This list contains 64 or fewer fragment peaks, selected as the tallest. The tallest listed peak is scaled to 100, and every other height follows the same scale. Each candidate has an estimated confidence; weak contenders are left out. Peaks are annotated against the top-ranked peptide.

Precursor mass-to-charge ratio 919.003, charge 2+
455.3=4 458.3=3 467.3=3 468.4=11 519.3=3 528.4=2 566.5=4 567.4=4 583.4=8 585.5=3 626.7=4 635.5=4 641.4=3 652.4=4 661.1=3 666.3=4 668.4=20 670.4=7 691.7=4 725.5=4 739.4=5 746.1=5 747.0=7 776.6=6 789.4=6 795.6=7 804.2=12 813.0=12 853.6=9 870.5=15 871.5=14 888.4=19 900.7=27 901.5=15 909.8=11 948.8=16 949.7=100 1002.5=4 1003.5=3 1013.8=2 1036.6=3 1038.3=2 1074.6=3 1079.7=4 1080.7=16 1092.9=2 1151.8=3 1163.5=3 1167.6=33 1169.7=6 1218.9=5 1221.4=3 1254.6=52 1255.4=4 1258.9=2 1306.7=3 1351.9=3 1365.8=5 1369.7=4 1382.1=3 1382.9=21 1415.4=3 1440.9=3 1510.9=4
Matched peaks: 468.4 [y4+], 668.4 [y6+], 949.7 [y9+], 1080.7 [y10+], 1167.6 [y11+], 1254.6 [y12+], 1382.9 [y13+], 1510.9 [y14+], 813.0 [y15++], 455.3 [b4+], 583.4 [b5+], 670.4 [b6+], 888.4 [b8+], 1169.7 [b11+], 1369.7 [b13+], 1440.9 [b14+], 1365.8 [y13-NH3+], 804.2 [y15-H2O++], 853.6 [y16-H2O++], 566.5 [b5-NH3+], 652.4 [b6-H2O+], 739.4 [b7-H2O+], 870.5 [b8-H2O+], 1351.9 [b13-H2O+], 909.8 [p-H2O++]
Proposed sequence: IVNQQSSMPAITVALEK[Label:13C(6)15N(2)]
Estimated confidence: 0.99
Also possible: none found
Chemical formula: C73[13C]6H137N19[15N]2O26S
Bond coverage: 10 of 16
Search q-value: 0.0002
Protein match: Molybdopterin molybdenumtransferase (moeA, P65407)
Protein positions: 18-34
Taxon: Staphylococcus aureus
Measured neutral mass: 1835.991 Da
Stretches of unproven order: I1-V2, P9-I11, T12-V13, L15-K17

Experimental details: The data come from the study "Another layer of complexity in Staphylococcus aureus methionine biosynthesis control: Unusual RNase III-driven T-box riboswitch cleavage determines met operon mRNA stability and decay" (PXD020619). The specimen is from Staphylococcus aureus subsp. aureus str. Newman. Conditions of this sample: strain: Newman; material: cells; medium: chemically defined medium without methionine; treatment: methionine addition after methionine deprivation; dose: 10 mM methionine. Digest: trypsin. Fragment tolerance: 0.5 m/z.